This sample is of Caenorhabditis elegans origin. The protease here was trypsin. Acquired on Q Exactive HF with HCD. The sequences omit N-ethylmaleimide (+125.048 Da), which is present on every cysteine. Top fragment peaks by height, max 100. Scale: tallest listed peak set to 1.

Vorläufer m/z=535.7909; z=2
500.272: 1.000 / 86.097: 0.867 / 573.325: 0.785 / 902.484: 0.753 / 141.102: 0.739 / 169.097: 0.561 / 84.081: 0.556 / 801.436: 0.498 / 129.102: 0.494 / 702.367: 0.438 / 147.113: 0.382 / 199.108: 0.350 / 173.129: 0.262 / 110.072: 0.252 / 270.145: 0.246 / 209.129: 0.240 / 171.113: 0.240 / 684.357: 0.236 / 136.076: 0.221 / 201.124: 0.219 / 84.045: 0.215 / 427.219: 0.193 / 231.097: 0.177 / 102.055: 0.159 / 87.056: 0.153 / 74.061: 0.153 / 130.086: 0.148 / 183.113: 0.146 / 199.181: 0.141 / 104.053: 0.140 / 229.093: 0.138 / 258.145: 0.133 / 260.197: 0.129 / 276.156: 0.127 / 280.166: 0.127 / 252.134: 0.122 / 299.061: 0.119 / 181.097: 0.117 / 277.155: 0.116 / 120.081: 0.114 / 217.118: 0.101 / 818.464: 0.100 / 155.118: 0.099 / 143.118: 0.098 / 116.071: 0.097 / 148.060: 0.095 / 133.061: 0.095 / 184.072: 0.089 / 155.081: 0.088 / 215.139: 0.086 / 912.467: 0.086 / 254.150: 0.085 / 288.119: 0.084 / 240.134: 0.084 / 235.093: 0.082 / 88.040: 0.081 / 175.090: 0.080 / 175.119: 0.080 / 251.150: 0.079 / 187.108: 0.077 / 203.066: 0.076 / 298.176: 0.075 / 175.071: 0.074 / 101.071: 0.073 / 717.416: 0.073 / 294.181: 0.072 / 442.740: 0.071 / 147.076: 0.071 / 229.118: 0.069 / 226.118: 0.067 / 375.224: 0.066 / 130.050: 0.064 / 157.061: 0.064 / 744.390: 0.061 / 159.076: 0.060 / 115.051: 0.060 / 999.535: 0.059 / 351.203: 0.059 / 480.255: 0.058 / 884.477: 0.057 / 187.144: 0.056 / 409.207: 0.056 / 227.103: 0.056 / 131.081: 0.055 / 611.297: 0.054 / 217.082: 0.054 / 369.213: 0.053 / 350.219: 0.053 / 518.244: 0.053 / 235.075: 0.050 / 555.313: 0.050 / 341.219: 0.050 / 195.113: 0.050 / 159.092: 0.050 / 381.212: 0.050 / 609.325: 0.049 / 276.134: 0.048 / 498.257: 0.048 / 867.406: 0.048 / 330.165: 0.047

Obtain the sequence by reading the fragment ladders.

A neutral mass of 1069.567 Da follows from the precursor at m/z 535.7909 with charge 2+.

y ladder as read from the C-terminus, with water plus a proton (19.018) as the base:
y1 147.113: +128.095 = K
y2 276.156: +129.043 = E
y3 375.224: +99.068 = V
y5 573.325: +198.101 = possibly P + T (order not shown)
y6 702.367: +129.042 = E
y7 801.436: +99.069 = V
y8 902.484: +101.048 = T
y9 999.535: +97.051 = P
From: last y ion; to: whole peptide (MH+); difference: 71.04 = A

The b ladder begins at 1.007 (a proton) and is read from the N-terminus:
b2 169.097: +168.090 = possibly A + P (order not shown)
b3 270.145: +101.048 = T
b4 369.213: +99.068 = V
b5 498.257: +129.044 = E

What the steps support is APTVE[gap 198.101]VEK; they leave the rest open.

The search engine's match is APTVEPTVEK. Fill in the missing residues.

PT weighs 198.100, for the gap of 198.101.
Total: 1069.566 Da calculated, 1069.567 Da from the precursor.

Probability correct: 99%
Assignments:
y1+ +K 147.113
y2+ +E 276.156
y3+ +V 375.224
y5+ +PT 573.325
y6+ +E 702.367
y7+ +V 801.436
y8+ +T 902.484
y9+ +P 999.535
y9++ 500.272
b2+ +AP 169.097
b3+ +T 270.145
b4+ +V 369.213
b5+ +E 498.257
y1-H2O+ 129.102
y1-NH3+ 130.086
y2-H2O+ 258.145
y5-H2O+ 555.313
y6-H2O+ 684.357
y8-H2O+ 884.477
y8-H2O++ 442.740
b3-H2O+ 252.134
b4-H2O+ 351.203
a2+ 141.102
a4+ 341.219
int. PT-CO 171.113
int. TV-CO 173.129
int. PT-H2O 181.097
int. TV-H2O 183.113
int. PT 199.108
int. TV 201.124
int. EP 227.103
int. VE 229.118
int. PTV-H2O 280.166
int. PTV 298.176
int. TVE 330.165
int. PTVE 427.219
Imm-T 74.061
Imm-E-H2O 84.045
Imm-K-NH3 84.081
Imm-E 102.055